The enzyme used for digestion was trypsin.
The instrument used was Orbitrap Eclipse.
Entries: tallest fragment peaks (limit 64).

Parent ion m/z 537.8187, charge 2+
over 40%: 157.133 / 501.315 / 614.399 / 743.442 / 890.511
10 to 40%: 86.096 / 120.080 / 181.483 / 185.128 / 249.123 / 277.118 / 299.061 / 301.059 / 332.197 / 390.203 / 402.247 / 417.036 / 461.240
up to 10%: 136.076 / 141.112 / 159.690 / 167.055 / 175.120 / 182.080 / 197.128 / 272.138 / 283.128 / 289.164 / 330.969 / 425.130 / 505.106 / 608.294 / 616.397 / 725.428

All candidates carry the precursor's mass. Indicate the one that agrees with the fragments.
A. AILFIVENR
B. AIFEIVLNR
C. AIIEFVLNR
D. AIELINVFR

Selected: B, AIFEIVLNR. b and y ions that find a matching peak: 4 for A, 10 for B, 6 for C and 3 for D.

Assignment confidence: confident
What each peak is:
86.096: Imm-L/I
120.080: Imm-F
157.133: a2
175.120: y1
185.128: b2
249.123: int(FE-CO)
272.138: y2-NH3
277.118: int(FE)
289.164: y2
332.197: b3
390.203: int(IFE)
402.247: y3
461.240: b4
501.315: y4
614.399: y5
725.428: y6-H2O
743.442: y6
890.511: y7